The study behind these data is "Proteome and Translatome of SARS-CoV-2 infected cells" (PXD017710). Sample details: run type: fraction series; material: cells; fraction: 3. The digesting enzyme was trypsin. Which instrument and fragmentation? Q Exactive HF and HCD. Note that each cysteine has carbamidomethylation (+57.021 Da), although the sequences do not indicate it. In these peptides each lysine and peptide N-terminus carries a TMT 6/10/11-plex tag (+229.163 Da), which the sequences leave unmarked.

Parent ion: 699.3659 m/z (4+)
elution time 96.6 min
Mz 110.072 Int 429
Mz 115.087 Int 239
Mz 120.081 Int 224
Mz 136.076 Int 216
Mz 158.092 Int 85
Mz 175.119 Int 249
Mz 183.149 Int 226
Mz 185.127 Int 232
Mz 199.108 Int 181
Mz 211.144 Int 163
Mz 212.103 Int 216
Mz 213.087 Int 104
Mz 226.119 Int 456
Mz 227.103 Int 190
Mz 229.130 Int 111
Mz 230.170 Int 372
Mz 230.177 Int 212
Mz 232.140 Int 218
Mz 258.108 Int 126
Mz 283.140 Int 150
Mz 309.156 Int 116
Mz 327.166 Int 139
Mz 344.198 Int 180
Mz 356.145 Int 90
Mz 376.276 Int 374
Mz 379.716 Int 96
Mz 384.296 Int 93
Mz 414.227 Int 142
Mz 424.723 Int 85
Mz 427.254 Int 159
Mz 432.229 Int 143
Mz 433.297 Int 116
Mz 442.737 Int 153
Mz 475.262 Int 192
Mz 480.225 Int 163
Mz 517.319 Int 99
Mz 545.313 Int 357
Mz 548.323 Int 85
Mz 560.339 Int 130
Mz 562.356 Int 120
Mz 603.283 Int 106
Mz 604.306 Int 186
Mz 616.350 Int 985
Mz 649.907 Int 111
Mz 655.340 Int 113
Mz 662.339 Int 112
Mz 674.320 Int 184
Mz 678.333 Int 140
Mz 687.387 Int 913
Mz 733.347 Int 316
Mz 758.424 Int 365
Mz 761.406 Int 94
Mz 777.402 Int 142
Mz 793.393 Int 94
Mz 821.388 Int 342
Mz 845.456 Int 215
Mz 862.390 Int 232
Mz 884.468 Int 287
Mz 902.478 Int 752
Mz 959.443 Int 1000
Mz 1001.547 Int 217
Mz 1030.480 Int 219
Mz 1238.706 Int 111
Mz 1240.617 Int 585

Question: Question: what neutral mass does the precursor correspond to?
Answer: The expression (m/z − 1.00728) × 4 evaluates to 2793.434 Da.

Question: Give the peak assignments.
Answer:
- y1 +R, 175.119
- y4 +TQA, 475.262
- y5 +E, 604.306
- y6 +E, 733.347
- y7 +E, 862.390
- y8 +P, 959.443
- y8++, 480.225
- y9 +A, 1030.480
- y11 +PL, 1240.617
- b2 +DS, 432.229
- b3 +L, 545.313
- b4 +A, 616.350
- b5 +A, 687.387
- b6 +A, 758.424
- b7 +S, 845.456
- b8 +G, 902.478
- b9 +V, 1001.547
- y1-NH3, 158.092
- y2-NH3, 229.130
- b8-H2O, 884.468
- a3, 517.319
- PL-CO internal, 183.149
- LA internal, 185.127
- TP internal, 199.108
- PL internal, 211.144
- GGP internal, 212.103
- PQ internal, 226.119
- PE internal, 227.103
- GPQ internal, 283.140
- PQT-H2O internal, 309.156
- PQT internal, 327.166
- PEE internal, 356.145
- tag ion, 230.170

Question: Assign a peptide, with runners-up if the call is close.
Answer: DSLAAASGVLGGPQTPLAPEEETQAR, probability 99%

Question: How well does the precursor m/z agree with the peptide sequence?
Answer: The deviation from the calculated m/z of 699.3660 is -0.1 ppm.

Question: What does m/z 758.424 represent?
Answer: The m/z 758.424 peak is b6, meaning the first 6 residues (DSLAAA), charge 1+.

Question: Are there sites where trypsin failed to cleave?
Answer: Missed cleavages: none.